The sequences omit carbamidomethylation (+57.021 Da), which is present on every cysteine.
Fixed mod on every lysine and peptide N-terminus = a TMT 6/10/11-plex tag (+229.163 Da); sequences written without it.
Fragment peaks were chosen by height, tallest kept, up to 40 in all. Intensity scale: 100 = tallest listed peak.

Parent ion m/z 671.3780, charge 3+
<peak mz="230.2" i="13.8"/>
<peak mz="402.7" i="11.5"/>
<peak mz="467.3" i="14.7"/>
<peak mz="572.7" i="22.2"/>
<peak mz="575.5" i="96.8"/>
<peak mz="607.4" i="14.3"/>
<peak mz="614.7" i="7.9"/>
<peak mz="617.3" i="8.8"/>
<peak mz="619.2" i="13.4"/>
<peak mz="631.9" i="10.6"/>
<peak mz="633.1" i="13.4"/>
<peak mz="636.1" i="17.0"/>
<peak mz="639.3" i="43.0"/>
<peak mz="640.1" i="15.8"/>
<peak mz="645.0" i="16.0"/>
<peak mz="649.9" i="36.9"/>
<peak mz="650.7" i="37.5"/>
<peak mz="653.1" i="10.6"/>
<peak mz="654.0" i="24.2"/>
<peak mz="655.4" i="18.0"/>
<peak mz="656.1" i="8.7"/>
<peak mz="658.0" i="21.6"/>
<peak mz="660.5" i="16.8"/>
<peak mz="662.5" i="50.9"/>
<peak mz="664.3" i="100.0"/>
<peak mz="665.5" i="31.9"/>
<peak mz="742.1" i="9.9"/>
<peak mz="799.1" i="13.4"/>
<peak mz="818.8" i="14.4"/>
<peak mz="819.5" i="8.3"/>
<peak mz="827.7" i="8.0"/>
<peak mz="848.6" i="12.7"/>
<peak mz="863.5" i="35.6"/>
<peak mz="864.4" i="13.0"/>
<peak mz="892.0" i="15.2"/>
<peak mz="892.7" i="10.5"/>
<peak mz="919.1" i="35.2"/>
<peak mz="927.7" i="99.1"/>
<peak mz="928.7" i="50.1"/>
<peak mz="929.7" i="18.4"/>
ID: SVNFADSEEAKK, high
Molecular formula: C80[13C]12H149N18[15N]3O28
Calculated monoisotopic mass: 2011.1195 Da
Precursor error: -3.6 ppm
Order not shown by the fragments: F4-A5, S7-K11
Peaks accounted for: [(575.5, "y6(2+)"), (863.5, "b6"), (665.5, "parent-H2O(3+)"), (818.8, "b11(2+)"), (799.1, "y10(2+)"), (633.1, "y7(2+)"), (864.4, "b6 M+1"), (848.6, "y11(2+)"), (742.1, "y9(2+)")]

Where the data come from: The sample is from Rattus norvegicus. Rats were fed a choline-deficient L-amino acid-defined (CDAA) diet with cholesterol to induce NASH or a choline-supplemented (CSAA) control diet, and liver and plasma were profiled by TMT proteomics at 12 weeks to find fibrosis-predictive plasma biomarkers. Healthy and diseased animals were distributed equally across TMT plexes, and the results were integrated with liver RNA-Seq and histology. Sample details: strain: Han Wistar (RjHan:WI); time: 12 weeks on diet; diet: CDAA and CSAA animals mixed in one TMT plex. Proteins were proteolysed with trypsin. The peptide ions were fragmented by CID; the mass spectrometer was Orbitrap Fusion Lumos. Expect fragment mass errors of up to 0.5 m/z.